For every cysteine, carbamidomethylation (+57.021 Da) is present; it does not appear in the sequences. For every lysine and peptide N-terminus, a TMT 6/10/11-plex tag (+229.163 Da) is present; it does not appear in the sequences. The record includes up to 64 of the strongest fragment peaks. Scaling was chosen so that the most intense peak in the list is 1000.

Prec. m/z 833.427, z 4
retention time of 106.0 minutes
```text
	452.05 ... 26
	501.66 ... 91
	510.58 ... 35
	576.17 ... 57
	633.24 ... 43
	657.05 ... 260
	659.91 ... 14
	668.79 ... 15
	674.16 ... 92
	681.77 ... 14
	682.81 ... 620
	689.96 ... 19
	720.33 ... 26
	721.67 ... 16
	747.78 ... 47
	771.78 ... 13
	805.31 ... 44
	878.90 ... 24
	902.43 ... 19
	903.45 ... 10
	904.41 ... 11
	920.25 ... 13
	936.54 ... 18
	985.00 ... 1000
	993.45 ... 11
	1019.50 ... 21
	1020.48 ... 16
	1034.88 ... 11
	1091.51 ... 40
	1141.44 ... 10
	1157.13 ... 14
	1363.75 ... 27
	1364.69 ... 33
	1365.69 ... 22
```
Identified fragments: y(9)^2 674.16; y(12)^2 878.90; y(14)^3 657.05; y(16)^2 1091.51; b(4) 720.33; b(7) 1019.50; b(10) 1363.75; b(10)^2 682.81; b(7)+i 1020.48
Possible sequences:
1. VDYILSVMNVPDFDFPPEFYEHAK (90%)
Cleavages seen: 6 of 23
Protein's organism: Homo sapiens
Residues whose order the peaks leave open: V1-I4, L5-V7, N9-V10, P11-D12, F13-F15, P16-K24

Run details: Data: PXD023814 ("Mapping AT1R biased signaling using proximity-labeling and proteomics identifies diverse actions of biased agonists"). Sampled organism(s): Homo sapiens. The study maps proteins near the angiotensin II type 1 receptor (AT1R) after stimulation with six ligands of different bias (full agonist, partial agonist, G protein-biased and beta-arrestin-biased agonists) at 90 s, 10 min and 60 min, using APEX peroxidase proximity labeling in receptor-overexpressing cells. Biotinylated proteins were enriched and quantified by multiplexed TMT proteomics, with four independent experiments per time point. Sample details: material: cells (streptavidin-enriched proximity-labeled proteins); genotype: doxycycline-inducible AT1R-APEX overexpression; extract: biotin-streptavidin enrichment; method: TMT multiplexed labeling, Orbitrap. Protease for the digest: trypsin. Fragmented by CID. Fragment m/z values are accurate only to about 0.5.